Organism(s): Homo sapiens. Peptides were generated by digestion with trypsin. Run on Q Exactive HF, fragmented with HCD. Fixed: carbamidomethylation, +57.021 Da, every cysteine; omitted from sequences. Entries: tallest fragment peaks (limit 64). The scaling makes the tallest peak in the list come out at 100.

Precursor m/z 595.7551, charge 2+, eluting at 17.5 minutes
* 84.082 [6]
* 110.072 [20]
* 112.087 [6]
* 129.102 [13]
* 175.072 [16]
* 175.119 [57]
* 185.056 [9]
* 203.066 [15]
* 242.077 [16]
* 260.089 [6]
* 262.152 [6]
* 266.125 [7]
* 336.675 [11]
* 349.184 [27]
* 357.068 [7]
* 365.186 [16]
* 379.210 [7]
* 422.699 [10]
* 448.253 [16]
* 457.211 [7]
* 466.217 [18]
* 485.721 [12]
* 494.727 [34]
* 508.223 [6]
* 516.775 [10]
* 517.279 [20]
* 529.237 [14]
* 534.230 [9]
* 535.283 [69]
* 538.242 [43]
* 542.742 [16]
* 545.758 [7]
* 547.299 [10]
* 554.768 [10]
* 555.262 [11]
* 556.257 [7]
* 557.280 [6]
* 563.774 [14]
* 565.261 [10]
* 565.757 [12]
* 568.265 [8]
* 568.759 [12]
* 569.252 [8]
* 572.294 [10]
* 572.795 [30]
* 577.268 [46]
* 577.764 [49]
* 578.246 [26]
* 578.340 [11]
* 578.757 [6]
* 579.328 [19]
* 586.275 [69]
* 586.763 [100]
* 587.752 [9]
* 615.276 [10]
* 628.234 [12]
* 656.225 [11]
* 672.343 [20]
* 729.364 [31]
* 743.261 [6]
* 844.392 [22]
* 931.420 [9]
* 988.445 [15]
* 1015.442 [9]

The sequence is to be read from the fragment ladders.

The precursor is at m/z 595.7551, its charge is 2+, and its neutral mass is 1189.496 Da.

y ladder, starting at 19.018 for water plus a proton, read from the C-terminus:
y1 175.119: +156.101 = R
y2 262.152: +87.033 = S
y3 349.184: +87.032 = S
y4 448.253: +99.069 = V
y5 535.283: +87.030 = S
y6 672.343: +137.060 = H
y7 729.364: +57.021 = G
y8 844.392: +115.028 = D
y9 931.420: +87.028 = S
y10 988.445: +57.025 = G
Gap between the last y ion and the whole peptide (MH+): 202.06 = possibly A + M, or D + S

Start at 1.007 (a proton) and follow the b series from the N-terminus:
b2 203.066: +202.059 = possibly A + M, or D + S
b3 260.089: +57.023 = G
b 656.225: +396.136 = a gap of unknown composition
b 743.261: +87.036 = S

The steps fix (202.059 Da)GSDGHSVSSR, where a mass stands for residues that they leave open.

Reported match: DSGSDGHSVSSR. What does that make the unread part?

202.059 Da is DS, whose residues add up to 202.059.
The whole peptide comes to 1189.496 Da, against 1189.496 measured.

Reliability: almost certain, 99%
Identified fragments:
110.072 immonium H
112.087 immonium R-NH3
175.072 a(2)+
175.119 y(1)+
185.056 b(2)-H2O+
203.066 b(2)+
242.077 b(3)-H2O+
260.089 b(3)+
262.152 y(2)+
336.675 y(6)++
349.184 y(3)+
365.186 y(7)++
422.699 y(8)++
448.253 y(4)+
457.211 y(9)-H2O++
466.217 y(9)++
485.721 y(10)-H2O++
494.727 y(10)++
517.279 y(5)-H2O+
529.237 y(11)-H2O++
535.283 y(5)+
538.242 y(11)++
628.234 a(7)+
656.225 b(7)+
672.343 y(6)+
729.364 y(7)+
743.261 b(8)+
844.392 y(8)+
931.420 y(9)+
988.445 y(10)+